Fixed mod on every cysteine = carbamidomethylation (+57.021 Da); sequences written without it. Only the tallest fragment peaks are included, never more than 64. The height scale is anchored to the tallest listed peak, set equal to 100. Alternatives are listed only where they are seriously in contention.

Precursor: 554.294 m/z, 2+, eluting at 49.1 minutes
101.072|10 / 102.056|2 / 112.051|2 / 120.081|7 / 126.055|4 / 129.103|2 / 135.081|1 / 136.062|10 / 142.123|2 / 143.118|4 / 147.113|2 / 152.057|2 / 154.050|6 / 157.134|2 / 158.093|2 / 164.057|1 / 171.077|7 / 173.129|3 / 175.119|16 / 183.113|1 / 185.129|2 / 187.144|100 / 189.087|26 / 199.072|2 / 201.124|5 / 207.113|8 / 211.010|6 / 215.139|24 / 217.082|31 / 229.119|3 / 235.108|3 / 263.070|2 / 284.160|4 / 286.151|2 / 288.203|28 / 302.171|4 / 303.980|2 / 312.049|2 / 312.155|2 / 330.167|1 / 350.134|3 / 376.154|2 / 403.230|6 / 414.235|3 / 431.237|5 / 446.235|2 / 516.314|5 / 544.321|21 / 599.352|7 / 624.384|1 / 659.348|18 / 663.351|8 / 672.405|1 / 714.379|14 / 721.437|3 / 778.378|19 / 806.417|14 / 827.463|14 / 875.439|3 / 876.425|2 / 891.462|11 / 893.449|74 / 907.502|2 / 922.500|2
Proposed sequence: TLSFDLQQR (near certain)
PTMs: none
Explained intensity: 57%
Bonds covered: 6 of 8
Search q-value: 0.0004
Protein: N-terminal EF-hand calcium-binding protein 2 (Necab2, Q91ZP9)
Identified fragments:
m/z 175.119: y1
m/z 431.237: y3
m/z 544.321: y4
m/z 659.348: y5
m/z 806.417: y6
m/z 893.449: y7
m/z 215.139: b2
m/z 302.171: b3
m/z 158.093: y1-NH3
m/z 286.151: y2-NH3
m/z 875.439: y7-H2O
m/z 876.425: y7-NH3
m/z 284.160: b3-H2O
m/z 187.144: a2
m/z 173.129: internal LS-CO
m/z 183.113: internal LS-H2O
m/z 201.124: internal LS
m/z 207.113: internal SF-CO
m/z 229.119: internal DL
m/z 235.108: internal SF
m/z 350.134: internal SFD
m/z 101.072: Imm-Q
m/z 120.081: Imm-F
Looks chimeric with: SELDM[Oxidation]LDIR, charge 2, m/z 554.27; its peaks: b2 217.082, y2 288.203, b3 330.167, y3 403.230, y4 516.314, y5 663.351, y6 778.378, y7 891.462

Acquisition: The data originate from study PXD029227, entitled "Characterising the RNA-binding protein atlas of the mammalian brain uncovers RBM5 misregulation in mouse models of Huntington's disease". Material from Mus musculus was analysed. Experimental condition: material: brain hemisphere dissociated cells; genotype: wild type (R6/2 littermate); treatment: UV cross-linked (254 nm); extract: oligo(dT) pull-down of RNA-bound peptides; method: Q Exactive HF, C18 nanoLC, DDA. enzyme=trypsin. Fragmentation technique: HCD.